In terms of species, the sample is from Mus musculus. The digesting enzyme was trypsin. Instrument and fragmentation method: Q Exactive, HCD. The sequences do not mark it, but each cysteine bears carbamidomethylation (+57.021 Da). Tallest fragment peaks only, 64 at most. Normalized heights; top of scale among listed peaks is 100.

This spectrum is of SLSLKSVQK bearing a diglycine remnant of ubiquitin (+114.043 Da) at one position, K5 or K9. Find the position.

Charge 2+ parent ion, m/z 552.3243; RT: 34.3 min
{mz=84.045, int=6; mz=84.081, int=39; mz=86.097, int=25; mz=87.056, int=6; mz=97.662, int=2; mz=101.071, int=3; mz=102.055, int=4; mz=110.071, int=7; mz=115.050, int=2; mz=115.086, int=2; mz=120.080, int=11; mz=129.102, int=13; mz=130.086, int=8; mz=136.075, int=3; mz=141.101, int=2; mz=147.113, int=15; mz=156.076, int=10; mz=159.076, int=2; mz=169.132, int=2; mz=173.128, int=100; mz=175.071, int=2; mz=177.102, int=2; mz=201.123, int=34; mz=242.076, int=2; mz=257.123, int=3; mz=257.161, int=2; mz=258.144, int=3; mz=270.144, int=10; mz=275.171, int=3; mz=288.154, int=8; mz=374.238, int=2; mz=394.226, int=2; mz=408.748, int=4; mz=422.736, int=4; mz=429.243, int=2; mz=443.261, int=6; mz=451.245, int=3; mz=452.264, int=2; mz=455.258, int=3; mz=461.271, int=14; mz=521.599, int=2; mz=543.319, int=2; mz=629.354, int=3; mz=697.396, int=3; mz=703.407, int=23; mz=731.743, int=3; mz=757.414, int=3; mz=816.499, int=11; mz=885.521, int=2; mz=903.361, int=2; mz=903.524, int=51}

Position of the modification: K5. Written out: SLSLK[GG]SVQK. A modification at K5 accounts for y(1) at 147.113, y(2) at 275.171 and y(4) at 461.271, whereas one at K9 does not.

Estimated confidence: high
Identified fragments:
84.045  Imm-Q-NH3
84.081  Imm-K-NH3
86.097  Imm-L/I
101.071  Imm-Q
129.102  y(1)-H2O
130.086  y(1)-NH3
147.113  y(1)
173.128  a(2)
201.123  b(2)
257.161  y(2)-H2O
258.144  y(2)-NH3
270.144  b(3)-H2O
275.171  y(2)
288.154  b(3)
374.238  y(3)
408.748  y(6)++
429.243  int(K[GG]SV)
443.261  y(4)-H2O
452.264  y(7)++
461.271  y(4)
543.319  precursor-H2O++
703.407  y(5)
816.499  y(6)
885.521  y(7)-H2O
903.524  y(7)